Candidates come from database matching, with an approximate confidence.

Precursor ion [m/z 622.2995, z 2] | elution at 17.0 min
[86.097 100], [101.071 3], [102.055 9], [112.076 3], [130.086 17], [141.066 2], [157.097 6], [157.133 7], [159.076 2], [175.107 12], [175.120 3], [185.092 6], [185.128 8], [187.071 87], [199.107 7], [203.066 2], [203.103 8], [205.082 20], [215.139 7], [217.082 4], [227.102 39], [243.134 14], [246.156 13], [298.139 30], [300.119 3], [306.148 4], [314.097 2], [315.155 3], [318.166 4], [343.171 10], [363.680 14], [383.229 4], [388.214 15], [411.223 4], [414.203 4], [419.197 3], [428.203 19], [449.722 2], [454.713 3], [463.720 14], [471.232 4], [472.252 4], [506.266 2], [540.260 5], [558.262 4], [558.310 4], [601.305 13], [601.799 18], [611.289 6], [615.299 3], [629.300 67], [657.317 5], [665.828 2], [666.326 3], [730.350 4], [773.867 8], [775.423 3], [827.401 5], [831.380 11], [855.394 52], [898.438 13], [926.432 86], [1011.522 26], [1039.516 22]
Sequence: RADGASAPEAIEG [firm, 99%]
Modified residues: none
Chemical formula: C50H82N16O21
Theoretical neutral mass: 1242.5840 Da
Intensity explained: 80%
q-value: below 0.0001
Protein match: Small ribosomal subunit protein uS5 (rpsE, B8H4F1)
Species: Caulobacter vibrioides
Precursor neutral mass: 1242.584 Da
Order not fixed by the main ion series: R1-D3, G4-A5, E12-G13
Identified fragments:
86.097 → imm(L/I)
187.071 → y2-H2O
926.432 → b10
629.300 → b7
855.394 → b9
227.102 → int PE
298.139 → int APE
1011.522 → a11
1039.516 → b11
205.082 → y2
428.203 → b9²⁺
363.680 → b8²⁺
243.134 → int IE
463.720 → b10²⁺
601.305 → a7
898.438 → a10
343.171 → b3
102.055 → imm(E)
185.128 → int AI
215.139 → int IE-CO
157.133 → int AI-CO
199.107 → int PE-CO
611.289 → b7-H2O
827.401 → a9
306.148 → b7-H2O²⁺
558.262 → b6
411.223 → int PEAI
318.166 → y3
471.232 → b5
315.155 → b7²⁺
454.713 → b10-H2O²⁺
615.299 → y6
419.197 → b9-H2O²⁺
159.076 → int AS
141.066 → int AS-H2O

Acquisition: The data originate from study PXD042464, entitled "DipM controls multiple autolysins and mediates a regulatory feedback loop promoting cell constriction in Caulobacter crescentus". Species sampled: Caulobacter vibrioides. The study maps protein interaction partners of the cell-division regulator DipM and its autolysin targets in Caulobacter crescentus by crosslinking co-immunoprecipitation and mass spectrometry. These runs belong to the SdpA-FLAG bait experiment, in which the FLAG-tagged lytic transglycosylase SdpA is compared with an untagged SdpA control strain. Sample conditions: strain: NA1000 derivative; material: cells; extract: anti-FLAG co-immunoprecipitation after formaldehyde crosslinking. The sample was digested using trypsin. Precursors were fragmented using HCD; instrument: Q Exactive Plus.